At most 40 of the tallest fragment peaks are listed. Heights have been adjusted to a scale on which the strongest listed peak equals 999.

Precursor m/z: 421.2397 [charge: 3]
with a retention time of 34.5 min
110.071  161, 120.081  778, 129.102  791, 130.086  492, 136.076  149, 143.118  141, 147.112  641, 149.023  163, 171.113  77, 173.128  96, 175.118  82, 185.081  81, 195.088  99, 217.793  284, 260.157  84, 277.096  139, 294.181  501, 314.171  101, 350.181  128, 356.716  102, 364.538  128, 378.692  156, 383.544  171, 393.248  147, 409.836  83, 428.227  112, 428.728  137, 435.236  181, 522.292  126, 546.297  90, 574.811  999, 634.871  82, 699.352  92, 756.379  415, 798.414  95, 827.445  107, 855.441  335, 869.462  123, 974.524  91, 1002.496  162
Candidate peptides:
1) IGHRYIEVFK	0.99
Mods: none
Monoisotopic mass: 1260.6979 Da
Mass error: -0.5 ppm
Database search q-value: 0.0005
Source protein: Heterogeneous nuclear ribonucleoprotein F (Hnrnpf, Q9Z2X1)
Protein positions: 176-185
Stretches of unproven order: H3-Y5
Ions assigned: y1 = 147.112, y2 = 294.181, y3 = 393.248, y4 = 522.292, y8+++ = 364.538, y9++ = 574.811, y9+++ = 383.544, b2 = 171.113, b5++ = 314.171, b7 = 869.462, b7++ = 435.236, y1-H2O = 129.102, y1-NH3 = 130.086, a2 = 143.118, int(GH) = 195.088, imm H = 110.071, imm F = 120.081, imm Y = 136.076

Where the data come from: Origin (species): Mus musculus. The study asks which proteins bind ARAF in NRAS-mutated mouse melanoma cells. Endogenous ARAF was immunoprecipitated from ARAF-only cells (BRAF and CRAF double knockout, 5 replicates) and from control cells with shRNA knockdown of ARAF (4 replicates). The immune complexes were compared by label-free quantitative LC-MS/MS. The digest was prepared with trypsin. Tandem mass spectra were obtained on Q Exactive HF-X by means of HCD fragmentation.